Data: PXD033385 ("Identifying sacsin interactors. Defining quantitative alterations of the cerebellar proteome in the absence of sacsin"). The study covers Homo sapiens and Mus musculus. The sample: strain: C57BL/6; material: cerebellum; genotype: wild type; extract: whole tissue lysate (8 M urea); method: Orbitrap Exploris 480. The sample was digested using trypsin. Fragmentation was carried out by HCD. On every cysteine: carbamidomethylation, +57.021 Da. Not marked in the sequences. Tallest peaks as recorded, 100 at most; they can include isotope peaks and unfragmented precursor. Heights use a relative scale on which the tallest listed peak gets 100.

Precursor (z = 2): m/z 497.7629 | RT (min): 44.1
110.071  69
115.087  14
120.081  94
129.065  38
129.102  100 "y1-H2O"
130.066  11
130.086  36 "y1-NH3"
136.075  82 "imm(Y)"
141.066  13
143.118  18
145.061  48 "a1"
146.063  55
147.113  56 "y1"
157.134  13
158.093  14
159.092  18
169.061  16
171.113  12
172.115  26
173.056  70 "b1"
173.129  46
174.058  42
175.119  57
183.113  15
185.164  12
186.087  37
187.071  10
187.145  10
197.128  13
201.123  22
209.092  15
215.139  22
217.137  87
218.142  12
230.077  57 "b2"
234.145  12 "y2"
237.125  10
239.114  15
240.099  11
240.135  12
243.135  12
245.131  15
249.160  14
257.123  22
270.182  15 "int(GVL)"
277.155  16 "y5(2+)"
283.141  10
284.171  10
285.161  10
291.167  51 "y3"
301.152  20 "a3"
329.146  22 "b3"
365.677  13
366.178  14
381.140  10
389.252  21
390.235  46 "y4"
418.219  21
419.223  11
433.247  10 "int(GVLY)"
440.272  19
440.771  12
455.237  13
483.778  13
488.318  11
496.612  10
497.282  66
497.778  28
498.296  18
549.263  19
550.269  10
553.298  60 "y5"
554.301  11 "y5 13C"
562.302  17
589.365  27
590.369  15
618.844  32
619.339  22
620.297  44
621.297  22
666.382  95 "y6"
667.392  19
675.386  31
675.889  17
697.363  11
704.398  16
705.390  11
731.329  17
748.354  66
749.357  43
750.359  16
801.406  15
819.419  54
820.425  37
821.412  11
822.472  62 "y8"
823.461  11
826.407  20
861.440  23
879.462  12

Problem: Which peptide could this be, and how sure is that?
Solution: (+43.01)-EGVLYVGSK (very likely, 90%)

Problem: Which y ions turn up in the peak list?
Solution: y1, y2, y3, y4, y5, y6 and y8.